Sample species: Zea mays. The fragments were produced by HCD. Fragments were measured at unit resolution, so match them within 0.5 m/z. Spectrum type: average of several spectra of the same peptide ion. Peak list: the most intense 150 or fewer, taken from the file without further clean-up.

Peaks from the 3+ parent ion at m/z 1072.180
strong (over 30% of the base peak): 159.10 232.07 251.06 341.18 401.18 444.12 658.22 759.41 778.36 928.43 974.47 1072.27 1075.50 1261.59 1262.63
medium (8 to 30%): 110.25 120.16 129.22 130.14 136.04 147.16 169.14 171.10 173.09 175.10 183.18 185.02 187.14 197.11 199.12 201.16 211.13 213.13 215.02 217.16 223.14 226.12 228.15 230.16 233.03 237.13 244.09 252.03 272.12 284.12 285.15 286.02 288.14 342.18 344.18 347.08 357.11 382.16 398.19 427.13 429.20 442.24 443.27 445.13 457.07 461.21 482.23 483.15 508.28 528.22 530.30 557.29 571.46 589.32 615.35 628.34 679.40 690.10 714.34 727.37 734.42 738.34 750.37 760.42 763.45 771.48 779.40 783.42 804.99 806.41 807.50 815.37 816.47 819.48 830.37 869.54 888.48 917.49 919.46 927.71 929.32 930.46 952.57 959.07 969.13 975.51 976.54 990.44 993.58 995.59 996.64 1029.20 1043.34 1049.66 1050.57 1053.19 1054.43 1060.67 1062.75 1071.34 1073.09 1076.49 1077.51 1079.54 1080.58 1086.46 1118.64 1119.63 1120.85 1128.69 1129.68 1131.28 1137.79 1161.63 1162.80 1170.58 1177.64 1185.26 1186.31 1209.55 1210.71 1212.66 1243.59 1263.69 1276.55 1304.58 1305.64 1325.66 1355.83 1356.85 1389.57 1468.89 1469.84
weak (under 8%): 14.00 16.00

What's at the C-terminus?
Arginine (R)

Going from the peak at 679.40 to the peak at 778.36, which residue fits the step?
Peak-to-peak difference 98.96; matches valine (V), residue mass 99.07.

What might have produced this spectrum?
HLPLAM[+15.9949]VPDQWYDTNGVWTGSATTLPDGR, 0.99

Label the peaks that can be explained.
- 444.12: y4
- 1261.59: y12
- 232.07: y2
- 1075.50: y11
- 974.47: y10
- 778.36: b7
- 251.06: b2
- 928.43: b16++
- 1262.63: y12 13C
- 159.10: imm W
- 759.41: y7
- 658.22: y6
- 223.14: a2
- 830.37: y8
- 557.29: y5
- 975.51: y10 13C
- 917.49: y9
- 779.40: b7 13C
- 136.04: imm Y
- 1076.49: y11 13C
- 427.13: y4-NH3
- 1170.58: y21++
- 445.13: y4 13C
- 175.10: y1
- 215.02: y2-NH3
- 679.40: b6
- 1304.58: b11
- 1305.64: b11 13C
- 461.21: b4
- 443.27: b4-H2O
- 990.44: b9
- 1243.59: y12-H2O
- 734.42: b12++
- 347.08: y3

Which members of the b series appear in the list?
b2, b4, b6, b7, b9, b11, b12 and b16.

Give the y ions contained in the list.
y1, y2, y3, y4, y5, y6, y7, y8, y9, y10, y11, y12 and y21.

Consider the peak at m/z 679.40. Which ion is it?
Ion b6 is the peak at m/z 679.40: the first 6 residues (HLPLAM), charge 1+.